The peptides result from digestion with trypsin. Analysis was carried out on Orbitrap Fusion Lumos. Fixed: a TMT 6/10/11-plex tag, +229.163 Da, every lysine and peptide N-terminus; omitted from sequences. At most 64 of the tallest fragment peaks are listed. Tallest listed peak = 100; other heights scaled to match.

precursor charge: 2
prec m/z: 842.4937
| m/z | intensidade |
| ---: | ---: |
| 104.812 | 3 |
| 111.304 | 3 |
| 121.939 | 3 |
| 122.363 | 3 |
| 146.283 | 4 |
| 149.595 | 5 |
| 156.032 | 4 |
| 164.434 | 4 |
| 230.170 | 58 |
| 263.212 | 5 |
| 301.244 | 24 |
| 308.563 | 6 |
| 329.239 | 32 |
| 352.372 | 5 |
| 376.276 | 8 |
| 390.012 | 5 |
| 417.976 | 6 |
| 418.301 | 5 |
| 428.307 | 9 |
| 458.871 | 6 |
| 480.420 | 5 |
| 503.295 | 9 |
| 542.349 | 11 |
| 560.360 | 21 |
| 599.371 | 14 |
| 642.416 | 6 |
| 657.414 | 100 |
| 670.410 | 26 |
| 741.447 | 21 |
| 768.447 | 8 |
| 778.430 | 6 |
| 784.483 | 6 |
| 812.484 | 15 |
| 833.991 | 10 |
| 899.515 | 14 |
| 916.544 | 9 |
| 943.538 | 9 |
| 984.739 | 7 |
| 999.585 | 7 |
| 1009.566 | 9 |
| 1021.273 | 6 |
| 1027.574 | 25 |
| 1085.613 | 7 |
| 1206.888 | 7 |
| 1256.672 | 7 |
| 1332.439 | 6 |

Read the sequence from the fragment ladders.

The precursor appears at m/z 842.4937 with charge 2+; its neutral mass is 1682.973 Da.

For the y series, read from the C-terminus and start from water plus a proton (19.018):
y1 376.276: +357.258 = K(+229.16)
y3 560.360: +184.084 = a gap that could be P + S
y4 657.414: +97.054 = P
y 943.538: +286.124 = a gap of unknown composition
y 1085.613: +142.075 = possibly A + A
y 1256.672: +171.059 = a gap that could be G + N
Going from the last y ion to the whole peptide (MH+): 427.31 = possibly V + V, after taking off the terminal +229.16

b series, N-terminal end first, starting from the mass of a proton (1.007):
b1 329.239: +328.232 = V with the terminal +229.16
b2 428.307: +99.068 = V
b3 542.349: +114.042 = N
b4 599.371: +57.022 = G
b5 670.410: +71.039 = A
b6 741.447: +71.037 = A
b7 812.484: +71.037 = A
b8 899.515: +87.031 = S
b9 1027.574: +128.059 = Q

That gives VVNGAAASQP[184.084]K; these steps do not settle the rest.

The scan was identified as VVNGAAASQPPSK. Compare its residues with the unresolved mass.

PS accounts for the 184.084 gap (calc. 184.085).
Whole peptide: calculated 1682.972 Da, measured 1682.973.

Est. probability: 99%
Explained peaks: 230.17 -> tag ion, 301.24 -> a1, 329.24 -> b1, 376.28 -> y1, 428.31 -> b2, 542.35 -> b3, 560.36 -> y3, 599.37 -> b4, 642.42 -> a5, 657.41 -> y4, 670.41 -> b5, 741.45 -> b6, 768.45 -> y5-17, 784.48 -> a7, 812.48 -> b7, 899.52 -> b8, 943.54 -> y7, 999.59 -> a9, 1009.57 -> b9-18, 1027.57 -> b9, 1085.61 -> y9, 1256.67 -> y11